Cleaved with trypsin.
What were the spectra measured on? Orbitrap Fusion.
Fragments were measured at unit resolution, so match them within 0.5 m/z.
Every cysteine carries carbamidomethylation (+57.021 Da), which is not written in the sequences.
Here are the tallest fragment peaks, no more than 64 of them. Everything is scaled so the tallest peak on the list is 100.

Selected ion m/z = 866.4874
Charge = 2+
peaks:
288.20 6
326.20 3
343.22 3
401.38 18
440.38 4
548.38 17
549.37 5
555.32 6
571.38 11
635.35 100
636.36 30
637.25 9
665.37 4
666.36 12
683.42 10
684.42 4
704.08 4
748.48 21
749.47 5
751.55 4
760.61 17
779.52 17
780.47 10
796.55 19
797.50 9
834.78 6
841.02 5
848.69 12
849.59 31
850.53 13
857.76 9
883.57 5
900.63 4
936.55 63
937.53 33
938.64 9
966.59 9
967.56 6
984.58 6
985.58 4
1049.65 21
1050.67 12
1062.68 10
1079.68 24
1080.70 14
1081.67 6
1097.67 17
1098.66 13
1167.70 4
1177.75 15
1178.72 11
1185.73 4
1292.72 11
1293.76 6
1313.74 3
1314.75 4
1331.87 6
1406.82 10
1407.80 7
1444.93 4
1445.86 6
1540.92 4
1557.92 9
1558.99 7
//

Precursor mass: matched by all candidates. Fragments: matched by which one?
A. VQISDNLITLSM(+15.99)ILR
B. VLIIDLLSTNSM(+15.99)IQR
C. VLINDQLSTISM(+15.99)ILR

C fits best. b and y ions matched: 12 for A, 8 for B and 24 for C.

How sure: 99%
Fragment matches: 288.20: y2; 326.20: b3; 401.38: y3; 440.38: b4; 548.38: y4; 549.37: y4 iso1; 555.32: b5; 635.35: y5; 636.36: y5 iso1; 665.37: b6-18; 666.36: b6-17; 683.42: b6; 684.42: b6 iso1; 704.08: y12(2+); 748.48: y6; 749.47: y6 iso1; 751.55: y13-18(2+); 760.61: y13(2+); 779.52: b7-17; 780.47: b7-17 iso1; 796.55: b7; 797.50: b7 iso1; 849.59: y7; 850.53: y7 iso1; 857.76: prec-18(2+); 883.57: b8; 936.55: y8; 937.53: y8 iso1; 966.59: b9-18; 984.58: b9; 985.58: b9 iso1; 1049.65: y9; 1050.67: y9 iso1; 1079.68: b10-18; 1080.70: b10-18 iso1; 1097.67: b10; 1098.66: b10 iso1; 1167.70: b11-17; 1177.75: y10; 1178.72: y10 iso1; 1292.72: y11; 1293.76: y11 iso1; 1313.74: b12-18; 1314.75: b12-17; 1331.87: b12; 1406.82: y12; 1407.80: y12 iso1; 1444.93: b13; 1540.92: b14-17; 1557.92: b14; 1558.99: b14 iso1